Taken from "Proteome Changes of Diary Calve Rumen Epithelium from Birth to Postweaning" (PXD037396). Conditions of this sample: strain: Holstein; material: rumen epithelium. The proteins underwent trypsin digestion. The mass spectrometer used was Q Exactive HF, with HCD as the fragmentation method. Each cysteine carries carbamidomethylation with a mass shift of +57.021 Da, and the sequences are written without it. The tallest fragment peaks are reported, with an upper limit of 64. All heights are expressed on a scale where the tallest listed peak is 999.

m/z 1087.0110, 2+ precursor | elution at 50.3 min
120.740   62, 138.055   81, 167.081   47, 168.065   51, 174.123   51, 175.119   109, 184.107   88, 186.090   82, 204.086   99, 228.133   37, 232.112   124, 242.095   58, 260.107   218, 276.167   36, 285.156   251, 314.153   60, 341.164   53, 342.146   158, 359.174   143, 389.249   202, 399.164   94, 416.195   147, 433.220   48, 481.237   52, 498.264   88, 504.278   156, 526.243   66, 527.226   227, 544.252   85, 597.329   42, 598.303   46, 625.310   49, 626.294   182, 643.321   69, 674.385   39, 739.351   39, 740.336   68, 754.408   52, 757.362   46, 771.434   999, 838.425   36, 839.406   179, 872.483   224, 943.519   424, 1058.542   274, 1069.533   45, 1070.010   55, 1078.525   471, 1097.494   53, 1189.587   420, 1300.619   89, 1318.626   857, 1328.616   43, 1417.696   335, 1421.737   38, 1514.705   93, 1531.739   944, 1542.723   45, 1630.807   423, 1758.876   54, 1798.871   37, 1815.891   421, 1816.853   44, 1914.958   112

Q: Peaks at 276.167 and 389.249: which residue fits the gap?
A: They sit 113.082 apart, and that matches leucine or isoleucine (L/I) (residue mass 113.084).

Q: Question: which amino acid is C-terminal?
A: The residue is arginine (R).

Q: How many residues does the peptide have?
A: Number of residues: 20.

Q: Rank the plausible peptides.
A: [Gln->pyro-Glu]-QM[Oxidation]VGQVNVEMDATPGIDLTR
Probability: 0.99

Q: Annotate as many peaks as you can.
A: 175.119 y1 +R, 276.167 y2 +T, 389.249 y3 +L, 504.278 y4 +D, 674.385 y6 +GI, 771.434 y7 +P, 872.483 y8 +T, 943.519 y9 +A, 1058.542 y10 +D, 1189.587 y11 +M, 1318.626 y12 +E, 1417.696 y13 +V, 1531.739 y14 +N, 1630.807 y15 +V, 1758.876 y16 +Q, 1815.891 y17 +G, 1914.958 y18 +V, 754.408 y7-NH3, 1300.619 y12-H2O, 1514.705 y14-NH3, 757.362 y14-H2O(2+), 1798.871 y17-NH3, 228.133 QV internal, 285.156 VGQ internal

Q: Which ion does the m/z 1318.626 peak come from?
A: m/z 1318.626: y12, the last 12 residues (EMDATPGIDLTR), charge 1+.

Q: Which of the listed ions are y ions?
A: y1, y2, y3, y4, y6, y7, y8, y9, y10, y11, y12, y13, y14, y15, y16, y17 and y18.

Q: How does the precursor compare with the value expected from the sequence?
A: A theoretical m/z of 1087.0168 puts the error at -5.4 ppm.